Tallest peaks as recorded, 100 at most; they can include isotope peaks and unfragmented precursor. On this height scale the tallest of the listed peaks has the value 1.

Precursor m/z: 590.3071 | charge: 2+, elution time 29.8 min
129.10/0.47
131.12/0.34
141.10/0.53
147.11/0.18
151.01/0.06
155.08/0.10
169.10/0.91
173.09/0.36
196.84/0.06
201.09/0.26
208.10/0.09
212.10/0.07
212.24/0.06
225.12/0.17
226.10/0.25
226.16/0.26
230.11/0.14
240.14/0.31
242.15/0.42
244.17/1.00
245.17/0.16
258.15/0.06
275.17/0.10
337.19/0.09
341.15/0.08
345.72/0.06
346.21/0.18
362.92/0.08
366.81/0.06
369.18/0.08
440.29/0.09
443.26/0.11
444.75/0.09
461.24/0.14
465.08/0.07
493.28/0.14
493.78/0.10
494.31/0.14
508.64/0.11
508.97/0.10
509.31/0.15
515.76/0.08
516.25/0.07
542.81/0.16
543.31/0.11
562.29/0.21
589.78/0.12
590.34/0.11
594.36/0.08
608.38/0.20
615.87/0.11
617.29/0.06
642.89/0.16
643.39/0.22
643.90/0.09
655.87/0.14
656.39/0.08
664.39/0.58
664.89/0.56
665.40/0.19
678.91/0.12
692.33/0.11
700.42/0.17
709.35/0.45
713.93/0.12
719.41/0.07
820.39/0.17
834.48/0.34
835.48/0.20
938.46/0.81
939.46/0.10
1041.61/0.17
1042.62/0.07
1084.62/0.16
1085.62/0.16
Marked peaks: 147.11 -> y1+ +K, 275.17 -> y2+ +Q, 346.21 -> y3+ +A, 461.24 -> y4+ +D, 562.29 -> y5+ +T, 709.35 -> y6+ +F, 938.46 -> y8+ +TQ, 242.15 -> b2+ +IQ, 129.10 -> y1-H2O+, 258.15 -> y2-NH3+, 692.33 -> y6-NH3+, 820.39 -> y7-NH3+, 225.12 -> b2-NH3+, 939.46 -> y8+ 13C
Possible sequences:
* IQTQFTDAQK (prob. 0.99)
PTMs: none
Molecular formula: C51H82N14O18
Theoretical neutral mass: 1178.5932 Da
Precursor error: +5.5 ppm
Bond coverage: 7 of 9

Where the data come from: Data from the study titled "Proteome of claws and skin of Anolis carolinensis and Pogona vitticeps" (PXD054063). The study covers Anolis carolinensis and Pogona vitticeps. Recorded for this sample: material: back skin. Proteolytic enzyme: trypsin. These are HCD spectra acquired on Orbitrap Exploris 480.